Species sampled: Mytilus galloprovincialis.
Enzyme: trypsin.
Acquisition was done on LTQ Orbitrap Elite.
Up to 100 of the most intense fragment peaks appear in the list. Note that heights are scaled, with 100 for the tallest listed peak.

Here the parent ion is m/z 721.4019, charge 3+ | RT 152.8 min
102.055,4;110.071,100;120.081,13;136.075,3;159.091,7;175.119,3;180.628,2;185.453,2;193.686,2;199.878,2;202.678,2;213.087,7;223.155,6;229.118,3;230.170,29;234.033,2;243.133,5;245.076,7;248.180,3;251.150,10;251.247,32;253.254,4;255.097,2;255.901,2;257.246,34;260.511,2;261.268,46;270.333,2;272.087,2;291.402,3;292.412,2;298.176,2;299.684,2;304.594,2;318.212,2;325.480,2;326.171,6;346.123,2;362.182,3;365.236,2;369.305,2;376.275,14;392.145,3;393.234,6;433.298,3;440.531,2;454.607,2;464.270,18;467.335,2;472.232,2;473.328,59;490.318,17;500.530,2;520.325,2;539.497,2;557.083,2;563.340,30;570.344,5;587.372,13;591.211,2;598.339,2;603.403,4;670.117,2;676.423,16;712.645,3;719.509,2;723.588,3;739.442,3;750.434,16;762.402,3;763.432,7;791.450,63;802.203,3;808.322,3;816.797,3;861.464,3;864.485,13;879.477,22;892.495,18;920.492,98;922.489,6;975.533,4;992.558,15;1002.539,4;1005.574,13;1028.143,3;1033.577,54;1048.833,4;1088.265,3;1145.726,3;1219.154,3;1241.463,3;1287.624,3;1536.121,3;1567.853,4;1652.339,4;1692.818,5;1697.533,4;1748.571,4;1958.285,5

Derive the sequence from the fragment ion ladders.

Neutral precursor mass: 2161.184 Da, from m/z 721.4019 at charge 3+.

Stepping through the y ions from the C-terminus, beginning from water plus a proton (19.018):
y1 376.275: +357.257 = K(+229.16)
y2 473.328: +97.053 = P
y3 587.372: +114.044 = N
y4 750.434: +163.062 = Y
y5 879.477: +129.043 = E
y6 992.558: +113.081 = L/I
Remainder from the last y ion to MH+: 1169.63 = a stretch of undetermined residues

The b series is read from the N-terminus and starts from a proton (1.007):
b1 393.234: +392.227 = Y with the terminal +229.16
b2 464.270: +71.036 = A
b3 563.340: +99.070 = V
b4 676.423: +113.083 = L/I
b5 791.450: +115.027 = D
b6 920.492: +129.042 = E
b7 1033.577: +113.085 = L/I

Given the precursor mass, the b ion at 1033.577 and the y ion at 992.558 break bonds that are 137.06 apart: H

The matched sequence, (+229.16)-YAVIDELHLEYNPK(+229.16), has a theoretical mass of 2161.183 Da. Note that the steps do not separate L from I.

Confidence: 0.99
Fragment matches:
- y1, 376.275
- y2, 473.328
- y3, 587.372
- y4, 750.434
- y5, 879.477
- y6, 992.558
- b1, 393.234
- b2, 464.270
- b3, 563.340
- b4, 676.423
- b5, 791.450
- b6, 920.492
- b7, 1033.577
- y3-NH3, 570.344
- y5-H2O, 861.464
- y6-NH3, 975.533
- a1, 365.236
- a6, 892.495
- LH-CO internal, 223.155
- ID internal, 229.118
- EL internal, 243.133
- DE internal, 245.076
- LH internal, 251.150
- imm E, 102.055
- imm H, 110.071
- imm Y, 136.075
- intact tag, 230.170